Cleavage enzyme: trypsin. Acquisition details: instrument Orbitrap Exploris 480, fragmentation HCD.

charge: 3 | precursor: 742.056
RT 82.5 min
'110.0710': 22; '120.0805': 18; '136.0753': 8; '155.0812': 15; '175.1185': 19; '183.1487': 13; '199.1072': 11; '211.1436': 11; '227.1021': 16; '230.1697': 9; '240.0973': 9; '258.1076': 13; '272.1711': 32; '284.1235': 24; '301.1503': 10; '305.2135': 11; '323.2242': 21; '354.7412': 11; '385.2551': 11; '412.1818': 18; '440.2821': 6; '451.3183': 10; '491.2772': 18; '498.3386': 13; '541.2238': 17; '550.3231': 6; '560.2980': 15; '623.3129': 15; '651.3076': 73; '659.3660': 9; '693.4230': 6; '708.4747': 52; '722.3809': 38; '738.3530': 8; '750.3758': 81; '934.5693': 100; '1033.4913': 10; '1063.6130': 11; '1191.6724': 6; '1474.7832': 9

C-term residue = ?
Arginine, R.

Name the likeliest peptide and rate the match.
1. [TMTpro]-GEC[Carbamidomethyl]VPGEQEPEPILIPR (0.99)

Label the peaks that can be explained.
155.0812: internal-PG, 175.1185: y1, 183.1487: internal-PI-28, 199.1072: internal-EP-28, 211.1436: internal-PI, 227.1021: internal-EP, 240.0973: internal-EQ-18, 258.1076: internal-EQ, 272.1711: y2, 284.1235: internal-PGE, 305.2135: cleaved tag, 354.7412: y6^2, 385.2551: y3, 412.1818: internal-PGEQ, 491.2772: b2, 498.3386: y4, 541.2238: internal-PGEQE, 550.3231: internal-PEPIL, 623.3129: a3, 651.3076: b3, 708.4747: y6, 722.3809: a4, 750.3758: b4, 934.5693: y8, 1033.4913: b7, 1063.6130: y9, 1191.6724: y10, 1474.7832: y13

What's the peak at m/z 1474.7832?
m/z 1474.7832 corresponds to y13, i.e. the last 13 residues (PGEQEPEPILIPR), charge 1+.